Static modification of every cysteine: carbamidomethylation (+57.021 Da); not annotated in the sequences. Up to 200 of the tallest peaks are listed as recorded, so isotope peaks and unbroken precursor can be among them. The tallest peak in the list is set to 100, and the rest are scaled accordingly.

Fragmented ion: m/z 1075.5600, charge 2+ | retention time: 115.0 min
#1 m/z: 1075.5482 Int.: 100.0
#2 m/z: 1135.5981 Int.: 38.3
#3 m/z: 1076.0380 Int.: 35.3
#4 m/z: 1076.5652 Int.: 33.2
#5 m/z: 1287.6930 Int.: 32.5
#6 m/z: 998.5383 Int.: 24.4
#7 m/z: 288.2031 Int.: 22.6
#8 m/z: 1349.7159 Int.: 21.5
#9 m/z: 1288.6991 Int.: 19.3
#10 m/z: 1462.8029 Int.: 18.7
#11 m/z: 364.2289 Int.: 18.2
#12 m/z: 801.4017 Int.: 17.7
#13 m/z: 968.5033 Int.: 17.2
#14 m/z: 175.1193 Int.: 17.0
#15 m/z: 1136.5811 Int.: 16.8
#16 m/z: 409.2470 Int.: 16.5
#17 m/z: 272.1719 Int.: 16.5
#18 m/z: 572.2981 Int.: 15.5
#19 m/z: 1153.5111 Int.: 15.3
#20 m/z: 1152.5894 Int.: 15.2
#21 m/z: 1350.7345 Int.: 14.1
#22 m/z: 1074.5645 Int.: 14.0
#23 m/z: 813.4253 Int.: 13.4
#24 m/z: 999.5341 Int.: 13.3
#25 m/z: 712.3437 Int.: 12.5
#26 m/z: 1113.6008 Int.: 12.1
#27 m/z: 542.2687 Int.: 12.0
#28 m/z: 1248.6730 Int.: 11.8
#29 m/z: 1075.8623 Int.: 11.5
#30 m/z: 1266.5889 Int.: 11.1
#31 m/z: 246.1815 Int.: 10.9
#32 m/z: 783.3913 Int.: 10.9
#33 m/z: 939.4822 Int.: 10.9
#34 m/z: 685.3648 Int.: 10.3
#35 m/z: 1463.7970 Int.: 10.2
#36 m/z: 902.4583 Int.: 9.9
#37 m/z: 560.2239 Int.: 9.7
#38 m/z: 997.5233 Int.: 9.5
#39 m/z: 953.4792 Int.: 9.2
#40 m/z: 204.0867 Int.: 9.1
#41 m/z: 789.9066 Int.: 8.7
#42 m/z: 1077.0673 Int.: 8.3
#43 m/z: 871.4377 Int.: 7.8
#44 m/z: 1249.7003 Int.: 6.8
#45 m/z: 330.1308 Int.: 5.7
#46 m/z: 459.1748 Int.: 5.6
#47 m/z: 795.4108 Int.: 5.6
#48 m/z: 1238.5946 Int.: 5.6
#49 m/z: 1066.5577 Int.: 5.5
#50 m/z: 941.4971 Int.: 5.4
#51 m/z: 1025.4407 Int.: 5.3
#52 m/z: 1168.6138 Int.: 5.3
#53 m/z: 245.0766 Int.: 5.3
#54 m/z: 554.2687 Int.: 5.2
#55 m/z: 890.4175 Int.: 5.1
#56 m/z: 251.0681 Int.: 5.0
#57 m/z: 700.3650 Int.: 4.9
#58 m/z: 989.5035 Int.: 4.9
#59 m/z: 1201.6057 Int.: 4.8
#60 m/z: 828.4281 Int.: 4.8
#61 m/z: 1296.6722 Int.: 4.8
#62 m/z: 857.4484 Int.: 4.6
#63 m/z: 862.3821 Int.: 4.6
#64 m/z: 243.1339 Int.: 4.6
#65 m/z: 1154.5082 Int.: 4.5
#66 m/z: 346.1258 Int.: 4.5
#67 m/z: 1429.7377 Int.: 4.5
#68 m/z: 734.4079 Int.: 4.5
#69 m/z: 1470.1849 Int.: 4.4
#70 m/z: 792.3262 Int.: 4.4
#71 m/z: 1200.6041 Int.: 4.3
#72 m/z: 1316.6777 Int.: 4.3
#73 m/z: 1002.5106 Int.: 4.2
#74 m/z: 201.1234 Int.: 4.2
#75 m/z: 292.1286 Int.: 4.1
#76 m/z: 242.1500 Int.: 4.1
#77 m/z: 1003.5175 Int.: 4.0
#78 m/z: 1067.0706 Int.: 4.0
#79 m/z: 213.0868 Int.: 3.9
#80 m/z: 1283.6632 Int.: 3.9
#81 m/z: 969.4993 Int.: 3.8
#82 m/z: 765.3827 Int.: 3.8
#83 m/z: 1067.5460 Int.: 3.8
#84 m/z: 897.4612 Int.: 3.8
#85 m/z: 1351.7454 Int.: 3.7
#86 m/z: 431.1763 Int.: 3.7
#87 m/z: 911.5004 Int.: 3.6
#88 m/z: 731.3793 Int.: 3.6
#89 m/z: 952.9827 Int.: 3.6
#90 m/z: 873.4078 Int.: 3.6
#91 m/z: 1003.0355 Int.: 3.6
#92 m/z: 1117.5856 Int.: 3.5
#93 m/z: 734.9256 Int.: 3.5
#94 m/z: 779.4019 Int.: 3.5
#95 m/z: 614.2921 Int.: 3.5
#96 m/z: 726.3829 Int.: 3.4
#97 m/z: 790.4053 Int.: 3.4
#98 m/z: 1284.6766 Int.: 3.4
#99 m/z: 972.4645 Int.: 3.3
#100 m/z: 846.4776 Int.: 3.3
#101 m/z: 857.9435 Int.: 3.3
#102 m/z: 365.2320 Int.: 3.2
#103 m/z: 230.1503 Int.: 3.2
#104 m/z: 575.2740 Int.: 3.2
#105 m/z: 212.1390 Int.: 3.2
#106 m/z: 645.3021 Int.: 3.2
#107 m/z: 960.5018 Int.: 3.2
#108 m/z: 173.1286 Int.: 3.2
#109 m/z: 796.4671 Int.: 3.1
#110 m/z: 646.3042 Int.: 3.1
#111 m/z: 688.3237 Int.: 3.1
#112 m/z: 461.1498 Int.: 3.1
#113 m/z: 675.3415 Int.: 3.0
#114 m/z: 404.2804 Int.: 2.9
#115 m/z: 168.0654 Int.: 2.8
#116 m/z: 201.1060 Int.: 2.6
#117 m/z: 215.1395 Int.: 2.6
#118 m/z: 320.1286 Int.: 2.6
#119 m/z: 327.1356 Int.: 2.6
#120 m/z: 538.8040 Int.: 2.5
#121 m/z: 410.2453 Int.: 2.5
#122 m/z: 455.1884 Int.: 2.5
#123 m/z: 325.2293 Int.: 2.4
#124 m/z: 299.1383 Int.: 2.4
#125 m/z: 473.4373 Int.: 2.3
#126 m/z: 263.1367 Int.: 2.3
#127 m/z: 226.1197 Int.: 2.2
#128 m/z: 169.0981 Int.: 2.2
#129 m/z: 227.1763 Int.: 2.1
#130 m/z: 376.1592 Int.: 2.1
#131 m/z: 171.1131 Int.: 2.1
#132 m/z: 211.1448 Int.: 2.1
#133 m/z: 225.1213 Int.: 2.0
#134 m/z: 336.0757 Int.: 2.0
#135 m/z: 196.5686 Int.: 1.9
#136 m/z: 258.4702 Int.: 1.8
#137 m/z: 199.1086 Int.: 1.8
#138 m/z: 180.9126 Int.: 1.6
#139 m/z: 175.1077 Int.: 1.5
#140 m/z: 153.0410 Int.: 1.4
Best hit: VDDETKLTLHGLQQYYVK
Confidence: confident
Theoretical neutral mass: 2149.1055 Da
Backbone bonds with an ion: 16 of 17
Neutral mass: 2149.105 Da
Stretches of unproven order: V1-D2
Interpreted peaks:
171.1131  internal-GL
212.1390  internal-TK-H2O
215.1395  internal-LT
230.1503  internal-TK
242.1500  internal-LQ
245.0766  internal-DE
246.1815  y2
292.1286  internal-QY
299.1383  internal-YY-CO
327.1356  internal-YY
330.1308  b3
346.1258  internal-DET
409.2470  y3
431.1763  a4
459.1748  b4
461.1498  internal-DDET
560.2239  b5
572.2981  y4
688.3237  b6
700.3650  y5
783.3913  b7-H2O
789.9066  b14++
790.4053  b14++ isotope
801.4017  b7
828.4281  y6
846.4776  y14++
871.4377  b15++
902.4583  b8
941.4971  y7
952.9827  b16++
968.5033  y16++
997.5233  b9-H2O
998.5383  y8
999.5341  y8 isotope
1002.5106  b17++
1066.5577  prec-H2O++
1135.5981  y9
1152.5894  b10
1248.6730  y10
1349.7159  y11
1462.8029  y12
1463.7970  y12 isotope

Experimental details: Sample organism: Homo sapiens. Experimental condition: material: colon mucosa biopsy (sigmoid); clinical group: ulcerative colitis (non-inflamed tissue); method: nanoLC C18, Q Exactive Plus, positive DDA, label-free. Fragmentation type: HCD.